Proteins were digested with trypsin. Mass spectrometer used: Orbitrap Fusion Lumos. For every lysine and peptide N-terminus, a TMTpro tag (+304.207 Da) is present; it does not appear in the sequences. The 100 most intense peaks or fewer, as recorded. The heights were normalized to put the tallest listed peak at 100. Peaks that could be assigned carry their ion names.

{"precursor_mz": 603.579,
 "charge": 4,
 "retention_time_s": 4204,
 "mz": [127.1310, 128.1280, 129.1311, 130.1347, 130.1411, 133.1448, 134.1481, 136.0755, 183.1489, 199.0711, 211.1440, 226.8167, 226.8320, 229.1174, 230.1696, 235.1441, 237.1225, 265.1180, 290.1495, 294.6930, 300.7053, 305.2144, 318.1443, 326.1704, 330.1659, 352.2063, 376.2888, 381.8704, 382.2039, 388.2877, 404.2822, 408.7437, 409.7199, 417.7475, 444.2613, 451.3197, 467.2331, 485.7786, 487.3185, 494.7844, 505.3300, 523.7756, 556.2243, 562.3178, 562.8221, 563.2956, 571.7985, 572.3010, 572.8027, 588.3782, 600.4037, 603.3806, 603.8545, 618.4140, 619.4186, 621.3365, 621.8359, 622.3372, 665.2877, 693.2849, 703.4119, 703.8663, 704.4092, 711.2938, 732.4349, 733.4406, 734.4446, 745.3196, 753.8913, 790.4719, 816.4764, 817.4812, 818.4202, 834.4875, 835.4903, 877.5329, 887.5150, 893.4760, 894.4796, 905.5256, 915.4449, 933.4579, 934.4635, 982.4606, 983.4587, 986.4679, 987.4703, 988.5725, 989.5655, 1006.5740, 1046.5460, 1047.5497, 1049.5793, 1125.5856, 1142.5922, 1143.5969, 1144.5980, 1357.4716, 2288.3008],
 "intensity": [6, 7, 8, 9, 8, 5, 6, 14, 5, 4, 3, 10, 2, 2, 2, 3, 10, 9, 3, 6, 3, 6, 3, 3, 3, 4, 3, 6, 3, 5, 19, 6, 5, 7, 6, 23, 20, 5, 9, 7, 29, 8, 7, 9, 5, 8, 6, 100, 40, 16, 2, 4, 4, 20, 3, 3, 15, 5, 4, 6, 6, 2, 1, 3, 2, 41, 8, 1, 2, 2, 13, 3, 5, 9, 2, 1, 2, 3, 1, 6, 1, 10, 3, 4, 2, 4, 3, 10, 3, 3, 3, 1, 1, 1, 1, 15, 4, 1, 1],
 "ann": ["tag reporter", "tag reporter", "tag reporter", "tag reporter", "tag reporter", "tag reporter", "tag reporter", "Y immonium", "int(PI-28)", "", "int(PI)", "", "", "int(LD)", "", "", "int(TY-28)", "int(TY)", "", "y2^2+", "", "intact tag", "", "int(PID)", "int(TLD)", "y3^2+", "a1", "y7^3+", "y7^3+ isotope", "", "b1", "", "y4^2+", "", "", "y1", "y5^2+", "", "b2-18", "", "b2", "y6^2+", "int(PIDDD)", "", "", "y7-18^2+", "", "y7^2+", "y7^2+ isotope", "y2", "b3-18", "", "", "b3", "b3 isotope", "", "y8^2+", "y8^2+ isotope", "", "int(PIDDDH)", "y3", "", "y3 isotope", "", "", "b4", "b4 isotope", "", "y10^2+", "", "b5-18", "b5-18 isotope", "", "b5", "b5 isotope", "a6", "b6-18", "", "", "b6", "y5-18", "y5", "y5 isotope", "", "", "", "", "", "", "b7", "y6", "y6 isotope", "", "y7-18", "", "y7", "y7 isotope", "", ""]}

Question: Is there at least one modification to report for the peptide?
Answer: Negative.

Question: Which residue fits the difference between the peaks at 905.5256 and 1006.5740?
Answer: Gap of 101.0484 observed, consistent with residue mass 101.0477 for threonine (T).

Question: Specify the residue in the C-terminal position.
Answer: K, that is, lysine.

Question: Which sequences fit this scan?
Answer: VTLDTATYVPIDDDHK (almost certain, 99%)

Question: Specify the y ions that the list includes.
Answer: y1, y2, y3, y4, y5, y6, y7, y8 and y10.

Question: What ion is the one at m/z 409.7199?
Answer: Assignment for m/z 409.7199: y4^2+, i.e. the last 4 residues (DDHK), charge 2+.

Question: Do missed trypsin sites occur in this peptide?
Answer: No site was missed.